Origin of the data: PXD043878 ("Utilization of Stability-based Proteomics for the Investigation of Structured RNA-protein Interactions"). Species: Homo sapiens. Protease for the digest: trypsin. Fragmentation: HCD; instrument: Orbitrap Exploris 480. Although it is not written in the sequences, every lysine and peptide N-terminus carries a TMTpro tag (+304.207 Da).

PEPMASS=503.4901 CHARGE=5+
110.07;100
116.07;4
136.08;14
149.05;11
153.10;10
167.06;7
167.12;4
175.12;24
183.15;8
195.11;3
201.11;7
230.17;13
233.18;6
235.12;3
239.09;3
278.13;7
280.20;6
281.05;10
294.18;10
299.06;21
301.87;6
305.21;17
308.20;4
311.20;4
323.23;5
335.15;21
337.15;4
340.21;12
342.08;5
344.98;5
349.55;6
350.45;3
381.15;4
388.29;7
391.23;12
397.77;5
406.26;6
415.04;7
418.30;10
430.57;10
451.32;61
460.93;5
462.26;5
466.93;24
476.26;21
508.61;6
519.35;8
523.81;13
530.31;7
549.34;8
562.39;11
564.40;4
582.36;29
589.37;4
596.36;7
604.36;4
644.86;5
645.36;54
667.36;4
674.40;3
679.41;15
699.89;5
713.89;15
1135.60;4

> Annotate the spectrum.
{"451.32": "y1+", "582.36": "y2+", "679.41": "y3+", "340.21": "y3++", "397.77": "b2++", "311.20": "b3+++", "523.81": "b4++", "349.55": "b4+++", "645.36": "b7++", "430.57": "b7+++", "713.89": "b8++", "476.26": "b8+++", "508.61": "b9+++", "167.12": "int. PP-CO", "195.11": "int. PP", "235.12": "int. HP", "308.20": "int. PPI", "381.15": "int. GHDA", "110.07": "immonium H", "305.21": "whole tag"}

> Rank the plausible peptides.
KGHDAGDHPPITPMK
Estimated probability: 99%

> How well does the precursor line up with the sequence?
Error in ppm: +3.9 (calculated m/z 503.4881).

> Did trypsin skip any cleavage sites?
1, located after K1.

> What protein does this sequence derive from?
DNA topoisomerase 3-beta-1 (TOP3B, O95985), residues 380 to 394.